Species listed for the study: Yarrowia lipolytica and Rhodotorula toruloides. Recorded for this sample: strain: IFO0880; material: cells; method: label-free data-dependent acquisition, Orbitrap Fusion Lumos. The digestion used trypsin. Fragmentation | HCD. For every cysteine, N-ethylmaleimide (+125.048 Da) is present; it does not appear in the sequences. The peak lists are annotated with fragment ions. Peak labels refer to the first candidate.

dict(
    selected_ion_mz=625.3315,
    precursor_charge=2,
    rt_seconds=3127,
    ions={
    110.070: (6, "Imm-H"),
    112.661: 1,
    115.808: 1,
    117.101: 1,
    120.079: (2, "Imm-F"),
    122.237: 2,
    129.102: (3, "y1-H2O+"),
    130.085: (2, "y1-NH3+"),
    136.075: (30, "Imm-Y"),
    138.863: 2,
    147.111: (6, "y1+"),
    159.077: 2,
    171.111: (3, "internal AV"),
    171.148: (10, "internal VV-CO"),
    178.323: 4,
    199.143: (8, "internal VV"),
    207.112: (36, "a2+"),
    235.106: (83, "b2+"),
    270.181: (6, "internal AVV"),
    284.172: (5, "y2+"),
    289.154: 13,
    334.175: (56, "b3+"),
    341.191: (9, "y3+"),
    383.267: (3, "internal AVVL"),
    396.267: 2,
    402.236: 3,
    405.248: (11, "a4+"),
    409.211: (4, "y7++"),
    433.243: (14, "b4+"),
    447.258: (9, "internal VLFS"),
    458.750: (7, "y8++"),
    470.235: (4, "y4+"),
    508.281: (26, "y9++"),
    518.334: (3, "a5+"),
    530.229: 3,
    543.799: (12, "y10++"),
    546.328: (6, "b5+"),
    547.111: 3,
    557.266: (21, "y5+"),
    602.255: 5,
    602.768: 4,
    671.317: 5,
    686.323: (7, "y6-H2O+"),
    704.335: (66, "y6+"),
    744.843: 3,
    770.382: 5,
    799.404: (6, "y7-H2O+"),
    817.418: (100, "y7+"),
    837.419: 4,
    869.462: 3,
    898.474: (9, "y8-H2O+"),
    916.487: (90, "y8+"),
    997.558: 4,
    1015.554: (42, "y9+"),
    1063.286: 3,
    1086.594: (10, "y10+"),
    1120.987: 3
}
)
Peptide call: YAVVLFSEGHK - very high
PTMs: none | Theoretical neutral mass: 1248.6503 Da | Share of listed intensity explained: 90% | Bond coverage: 10 of 10 | Precursor neutral mass: 1248.648 Da